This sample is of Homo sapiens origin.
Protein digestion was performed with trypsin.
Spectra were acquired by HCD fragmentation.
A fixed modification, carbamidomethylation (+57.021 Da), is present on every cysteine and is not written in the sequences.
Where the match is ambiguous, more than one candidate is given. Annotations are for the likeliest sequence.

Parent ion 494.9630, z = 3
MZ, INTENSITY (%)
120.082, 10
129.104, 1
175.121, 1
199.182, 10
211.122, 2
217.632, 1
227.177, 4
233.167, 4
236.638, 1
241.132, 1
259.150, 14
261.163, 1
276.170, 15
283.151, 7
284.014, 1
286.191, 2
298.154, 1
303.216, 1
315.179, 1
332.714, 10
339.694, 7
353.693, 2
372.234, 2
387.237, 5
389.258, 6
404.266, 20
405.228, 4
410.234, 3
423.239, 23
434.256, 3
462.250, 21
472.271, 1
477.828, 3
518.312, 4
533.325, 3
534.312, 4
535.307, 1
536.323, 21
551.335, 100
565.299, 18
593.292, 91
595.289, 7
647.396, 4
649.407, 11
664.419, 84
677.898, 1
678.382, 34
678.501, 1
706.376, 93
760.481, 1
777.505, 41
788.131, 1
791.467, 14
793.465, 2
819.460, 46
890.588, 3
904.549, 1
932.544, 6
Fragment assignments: imm F at 120.082; y(1)-H2O at 129.104; IL-CO internal at 199.182; b(2)-NH3 at 211.122; IL internal at 227.177; IF-CO internal at 233.167; IF internal at 261.163; y(4)++ at 276.170; y(2)-NH3 at 286.191; b(3)-NH3 at 298.154; y(2) at 303.216; b(3) at 315.179; y(5)++ at 332.714; b(6)++ at 353.693; y(3)-NH3 at 387.237; y(6)++ at 389.258; y(3) at 404.266; FTR internal at 405.228; b(7)++ at 410.234; a(4) at 434.256; b(4) at 462.250; IFTR internal at 518.312; y(4)-H2O at 533.325; y(4)-NH3 at 534.312; y(4) at 551.335; a(5) at 565.299; b(5) at 593.292; y(5)-NH3 at 647.396; y(5) at 664.419; a(6) at 678.382; b(6) at 706.376; y(6)-NH3 at 760.481; y(6) at 777.505; a(7) at 791.467; b(7) at 819.460; y(7) at 890.588; a(8) at 904.549; b(8) at 932.544
Top hit: ARSFMILIFTRK (0.99)
Modifications: none
Calculated mass: 1481.8541 Da
Error: +8.8 ppm
Explained intensity: 86%
Cleavages seen: 8 of 11
Protein match: GTPase IMAP family member 4 (GIMAP4, Q9NUV9)
Organism: Homo sapiens
Observed mass: 1481.867 Da
Order not fixed by the main ion series: A1-S3, R11-K12